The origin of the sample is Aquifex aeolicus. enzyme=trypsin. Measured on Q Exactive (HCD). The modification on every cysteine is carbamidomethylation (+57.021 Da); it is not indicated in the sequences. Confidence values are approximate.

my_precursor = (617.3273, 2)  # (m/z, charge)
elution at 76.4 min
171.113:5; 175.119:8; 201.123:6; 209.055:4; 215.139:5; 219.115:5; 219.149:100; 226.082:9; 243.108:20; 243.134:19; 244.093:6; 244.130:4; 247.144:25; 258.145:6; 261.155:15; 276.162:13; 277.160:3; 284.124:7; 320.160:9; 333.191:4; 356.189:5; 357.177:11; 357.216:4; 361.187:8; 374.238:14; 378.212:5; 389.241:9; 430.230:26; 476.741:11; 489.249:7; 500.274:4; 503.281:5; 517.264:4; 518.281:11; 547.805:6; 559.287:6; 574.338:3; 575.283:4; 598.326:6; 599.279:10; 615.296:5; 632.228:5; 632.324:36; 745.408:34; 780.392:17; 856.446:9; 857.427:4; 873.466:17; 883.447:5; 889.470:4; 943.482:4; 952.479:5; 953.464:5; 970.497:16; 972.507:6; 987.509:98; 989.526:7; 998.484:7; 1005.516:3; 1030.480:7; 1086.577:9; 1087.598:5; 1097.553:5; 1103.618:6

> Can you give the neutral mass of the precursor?
The value is 1232.640 Da, the product of (m/z − 1.00728) and 2.

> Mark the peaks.
y3 +LEK 389.24
y4 +E 518.28
y5 +N 632.32
y6 +I 745.41
y7 +Q 873.47
y8 +N 987.51
y9 +V 1086.58
b2 +FV 247.14
b3 +N 361.19
b4 +Q 489.25
y2-H2O 258.15
y4-H2O 500.27
y5-NH3 615.30
y7-NH3 856.45
a2 219.15
a3 333.19
internal EL-CO 215.14
internal NE-H2O 226.08
internal NQ 243.11
internal EL 243.13
internal NE 244.09
internal INE 357.18

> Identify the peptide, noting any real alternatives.
1. FVNQINELEK 99%

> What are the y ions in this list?
y3, y4, y5, y6, y7, y8 and y9.

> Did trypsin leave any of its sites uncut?
Missed cleavages: none.